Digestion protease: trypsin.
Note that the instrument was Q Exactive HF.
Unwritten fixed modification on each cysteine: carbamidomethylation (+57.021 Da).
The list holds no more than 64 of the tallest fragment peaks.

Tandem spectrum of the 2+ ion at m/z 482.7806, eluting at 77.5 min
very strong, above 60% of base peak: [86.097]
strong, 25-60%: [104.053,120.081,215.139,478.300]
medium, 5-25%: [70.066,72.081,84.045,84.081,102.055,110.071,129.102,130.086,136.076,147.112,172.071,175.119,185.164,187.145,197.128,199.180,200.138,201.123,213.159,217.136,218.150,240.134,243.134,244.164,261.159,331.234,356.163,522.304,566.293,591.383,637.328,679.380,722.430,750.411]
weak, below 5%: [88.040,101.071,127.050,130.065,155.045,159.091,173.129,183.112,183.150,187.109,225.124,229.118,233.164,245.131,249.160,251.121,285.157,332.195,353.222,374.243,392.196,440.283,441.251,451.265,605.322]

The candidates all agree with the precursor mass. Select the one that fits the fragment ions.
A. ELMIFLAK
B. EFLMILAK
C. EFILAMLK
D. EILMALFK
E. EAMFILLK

A, that is, ELMIFLAK. Series b and y, matched ions: 7 for A, 3 for B, 1 for C, 4 for D and 1 for E.

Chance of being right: 0.99
Peak identities:
147.112 y1+
218.150 y2+
331.234 y3+
478.300 y4+
591.383 y5+
722.430 y6+
243.134 b2+
129.102 y1-H2O+
130.086 y1-NH3+
200.138 y2-H2O+
201.123 y2-NH3+
225.124 b2-H2O+
356.163 b3-H2O+
102.055 a1+
215.139 a2+
217.136 internal LM-CO
233.164 internal IF-CO
245.131 internal LM
261.159 internal IF
332.195 internal FLA
374.243 internal IFL
84.045 immonium E-H2O
84.081 immonium K-NH3
86.097 immonium L/I
104.053 immonium M
120.081 immonium F
Likely also present: VLLDALYR/2 at m/z 481.79, with y1+ 175.119, b2+ 213.159, y3+ 451.265, y4+ 522.304, y5+ 637.328, y6+ 750.411